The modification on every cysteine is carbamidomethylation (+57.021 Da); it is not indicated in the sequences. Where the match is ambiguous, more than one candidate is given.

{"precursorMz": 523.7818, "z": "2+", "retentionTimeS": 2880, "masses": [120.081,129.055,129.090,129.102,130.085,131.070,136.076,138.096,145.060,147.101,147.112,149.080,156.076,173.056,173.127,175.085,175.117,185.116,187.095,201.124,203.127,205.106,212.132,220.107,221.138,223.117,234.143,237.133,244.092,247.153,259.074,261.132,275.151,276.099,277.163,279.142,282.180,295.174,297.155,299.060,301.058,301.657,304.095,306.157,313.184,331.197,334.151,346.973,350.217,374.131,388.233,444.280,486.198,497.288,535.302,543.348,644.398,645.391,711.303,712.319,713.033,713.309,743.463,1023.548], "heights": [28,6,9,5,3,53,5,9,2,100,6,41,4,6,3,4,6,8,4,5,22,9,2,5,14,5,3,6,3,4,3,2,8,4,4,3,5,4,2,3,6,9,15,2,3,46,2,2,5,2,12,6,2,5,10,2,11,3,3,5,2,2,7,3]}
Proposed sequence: DGMVTVIPSK (confidence 99%)
Modified residues: none; Molecular formula: C45H79N11O15S; Calculated mass: 1045.5478 Da; Explained intensity: 21%; Bonds covered: 8 of 9; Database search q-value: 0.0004; Observed mass: 1045.549 Da; Residues the ladder does not order: D1-G2
Interpreted peaks: 129.102 y1-H2O+; 130.085 y1-NH3+; 145.060 a2+; 147.112 y1+; 173.056 b2+; 234.143 y2+; 276.099 a3+; 304.095 b3+; 313.184 y3-H2O+; 331.197 y3+; 444.280 y4+; 486.198 b5-H2O+; 543.348 y5+; 644.398 y6+; 743.463 y7+

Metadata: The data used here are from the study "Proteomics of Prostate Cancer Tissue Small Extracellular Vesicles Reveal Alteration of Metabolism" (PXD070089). The biological material was derived from Mus musculus. Experimental condition: material: prostate tissue small extracellular vesicles; extract: ultracentrifugation with iodixanol density cushion. The proteins had been digested by trypsin. Spectra from Q Exactive HF, fragmentation method HCD.